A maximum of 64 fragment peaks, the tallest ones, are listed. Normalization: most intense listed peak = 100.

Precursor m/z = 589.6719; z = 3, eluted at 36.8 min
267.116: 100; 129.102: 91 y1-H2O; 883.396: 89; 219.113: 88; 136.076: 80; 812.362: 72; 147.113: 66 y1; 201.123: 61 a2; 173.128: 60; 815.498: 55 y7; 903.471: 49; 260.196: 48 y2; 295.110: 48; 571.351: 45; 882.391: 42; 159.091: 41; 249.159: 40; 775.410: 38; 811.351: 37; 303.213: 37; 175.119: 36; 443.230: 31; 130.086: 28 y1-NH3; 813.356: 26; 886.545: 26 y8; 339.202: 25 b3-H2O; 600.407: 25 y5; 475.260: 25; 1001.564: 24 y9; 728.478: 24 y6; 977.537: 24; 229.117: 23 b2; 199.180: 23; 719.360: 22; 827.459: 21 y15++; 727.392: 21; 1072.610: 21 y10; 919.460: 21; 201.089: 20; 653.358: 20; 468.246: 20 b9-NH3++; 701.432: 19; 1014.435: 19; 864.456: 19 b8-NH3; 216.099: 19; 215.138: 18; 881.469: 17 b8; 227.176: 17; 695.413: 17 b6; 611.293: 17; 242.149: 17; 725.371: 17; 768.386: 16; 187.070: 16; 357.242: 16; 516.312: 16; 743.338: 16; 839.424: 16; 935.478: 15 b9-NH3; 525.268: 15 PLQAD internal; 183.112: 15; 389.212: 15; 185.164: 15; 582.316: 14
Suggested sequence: LDKPLQADASQNLIIK
Confidence: firm, 99%
Competing matches: none
Formula: C78H135N21O25
Calculated monoisotopic mass: 1765.9938 Da
Cleavages seen: 10 of 15
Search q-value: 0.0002
Source protein: Dolichyl-diphosphooligosaccharide--protein glycosyltransferase subunit 2 (PSYICH_LOCUS5376, A0A9P0CQR2)
Position in protein: 396-411
Organism: Psylliodes chrysocephalus
Order not fixed by the main ion series: K3-Q6, N12-I14

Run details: Derived from Psylliodes chrysocephalus. Experimental condition: material: whole body, adult females (pool of 4). Protein digestion was performed with trypsin. Instrument = Q Exactive; fragmentation = HCD.